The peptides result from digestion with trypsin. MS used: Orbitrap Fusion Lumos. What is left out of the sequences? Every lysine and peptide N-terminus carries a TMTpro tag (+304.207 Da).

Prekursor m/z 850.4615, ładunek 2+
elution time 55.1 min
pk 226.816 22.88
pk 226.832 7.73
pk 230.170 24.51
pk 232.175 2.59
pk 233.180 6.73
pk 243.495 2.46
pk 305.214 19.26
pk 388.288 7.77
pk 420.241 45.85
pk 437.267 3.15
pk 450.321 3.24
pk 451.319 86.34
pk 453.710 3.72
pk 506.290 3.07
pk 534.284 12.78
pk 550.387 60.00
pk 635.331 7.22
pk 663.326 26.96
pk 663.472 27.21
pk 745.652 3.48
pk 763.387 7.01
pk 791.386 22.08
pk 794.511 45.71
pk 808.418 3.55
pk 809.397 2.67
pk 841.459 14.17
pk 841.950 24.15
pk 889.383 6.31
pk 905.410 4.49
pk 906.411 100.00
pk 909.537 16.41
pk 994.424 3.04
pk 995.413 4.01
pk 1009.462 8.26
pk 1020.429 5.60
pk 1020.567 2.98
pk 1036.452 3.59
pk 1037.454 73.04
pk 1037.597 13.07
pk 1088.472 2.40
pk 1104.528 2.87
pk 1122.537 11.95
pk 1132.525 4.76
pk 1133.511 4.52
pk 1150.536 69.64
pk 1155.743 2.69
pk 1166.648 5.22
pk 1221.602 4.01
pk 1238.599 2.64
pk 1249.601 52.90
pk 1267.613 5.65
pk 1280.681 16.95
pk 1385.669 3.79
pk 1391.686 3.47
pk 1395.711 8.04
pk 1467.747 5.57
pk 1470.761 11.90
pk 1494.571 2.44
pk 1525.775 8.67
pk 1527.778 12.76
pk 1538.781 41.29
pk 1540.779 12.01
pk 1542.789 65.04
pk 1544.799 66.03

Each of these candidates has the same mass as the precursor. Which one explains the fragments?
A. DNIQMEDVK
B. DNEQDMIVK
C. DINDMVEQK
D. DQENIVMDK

Choice B (DNEQDMIVK). Series b and y, matched ions: 8 for A, 16 for B, 4 for C and 6 for D.

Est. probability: 0.99
Marked peaks:
* 451.319 = y1
* 550.387 = y2
* 663.472 = y3
* 794.511 = y4
* 909.537 = y5
* 1037.597 = y6
* 1166.648 = y7
* 1280.681 = y8
* 420.241 = b1
* 534.284 = b2
* 663.326 = b3
* 791.386 = b4
* 906.411 = b5
* 1037.454 = b6
* 1150.536 = b7
* 1249.601 = b8
* 1020.567 = y6-NH3
* 889.383 = b5-NH3
* 1020.429 = b6-NH3
* 1132.525 = b7-H2O
* 1133.511 = b7-NH3
* 506.290 = a2
* 635.331 = a3
* 763.387 = a4
* 1009.462 = a6
* 1122.537 = a7
* 1221.602 = a8
* 841.459 = precursor-H2O²⁺
* 841.950 = precursor-NH3²⁺
* 305.214 = tag ion